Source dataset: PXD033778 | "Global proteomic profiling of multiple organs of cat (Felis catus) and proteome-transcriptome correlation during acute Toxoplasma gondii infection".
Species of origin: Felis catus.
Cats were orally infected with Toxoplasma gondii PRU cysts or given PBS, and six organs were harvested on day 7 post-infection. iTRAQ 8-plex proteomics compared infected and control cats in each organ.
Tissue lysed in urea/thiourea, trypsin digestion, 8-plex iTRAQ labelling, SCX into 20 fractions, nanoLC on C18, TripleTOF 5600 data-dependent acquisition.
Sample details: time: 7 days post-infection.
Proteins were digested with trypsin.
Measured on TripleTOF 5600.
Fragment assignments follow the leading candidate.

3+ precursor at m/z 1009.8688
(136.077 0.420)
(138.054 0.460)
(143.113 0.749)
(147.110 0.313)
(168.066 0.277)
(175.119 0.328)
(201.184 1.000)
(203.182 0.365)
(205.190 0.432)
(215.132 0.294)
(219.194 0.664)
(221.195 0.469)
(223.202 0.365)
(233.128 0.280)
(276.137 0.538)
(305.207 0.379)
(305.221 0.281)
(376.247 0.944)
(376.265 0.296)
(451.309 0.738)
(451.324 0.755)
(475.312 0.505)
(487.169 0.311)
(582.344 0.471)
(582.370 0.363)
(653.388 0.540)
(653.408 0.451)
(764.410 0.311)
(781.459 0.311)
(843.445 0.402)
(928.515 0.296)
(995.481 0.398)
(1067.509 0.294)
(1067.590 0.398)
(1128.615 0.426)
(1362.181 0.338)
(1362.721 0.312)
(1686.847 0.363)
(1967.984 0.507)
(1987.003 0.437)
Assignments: 451.324 -> y1 | 582.370 -> y2 | 653.388 -> y3 | 781.459 -> y4 | 928.515 -> y5 | 376.247 -> b1 | 475.312 -> b2 | 1067.590 -> b7 | 1987.003 -> b15 | 136.077 -> immonium Y
Peptide call: [iTRAQ8plex]-AVTGYRDPYTEQTISLFQAMK[iTRAQ8plex]
How sure: 90%
Modifications: an iTRAQ 8-plex tag on the N-terminus and an iTRAQ 8-plex tag on K21
Elemental formula: C122[13C]14H215N33[15N]2O40S
Matched intensity: 28%
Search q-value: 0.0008
Protein match: Plectin (PYGM, A0ABI7VTX6)
Protein positions: 4153-4173
Observed mass: 3026.585 Da